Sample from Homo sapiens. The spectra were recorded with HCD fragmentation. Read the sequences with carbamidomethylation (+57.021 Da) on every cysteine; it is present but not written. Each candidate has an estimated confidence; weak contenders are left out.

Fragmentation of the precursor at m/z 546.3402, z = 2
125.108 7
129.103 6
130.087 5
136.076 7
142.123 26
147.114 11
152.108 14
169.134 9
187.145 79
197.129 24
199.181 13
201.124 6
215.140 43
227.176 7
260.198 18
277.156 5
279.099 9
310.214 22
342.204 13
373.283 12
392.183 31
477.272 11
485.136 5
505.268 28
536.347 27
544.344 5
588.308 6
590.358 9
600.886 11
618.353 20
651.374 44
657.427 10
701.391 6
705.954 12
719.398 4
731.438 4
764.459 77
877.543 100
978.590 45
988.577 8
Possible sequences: {"LTLLDYLLK": "50%", "LTLLDYLIK": "50%"}
The I/L forms fit the peaks equally well.
Precursor neutral mass: 1090.666 Da
Matched peaks (first sequence):
129.103: y1-H2O
130.087: y1-NH3
136.076: imm(Y)
147.114: y1
187.145: a2
197.129: b2-H2O
199.181: internal LL-CO
215.140: b2
227.176: internal LL
260.198: y2
277.156: internal YL
279.099: internal DY
310.214: b3-H2O
342.204: internal LLD
373.283: y3
392.183: internal LDY
505.268: internal LLDY
536.347: y4
651.374: y5
701.391: b6-H2O
719.398: b6
764.459: y6
877.543: y7
978.590: y8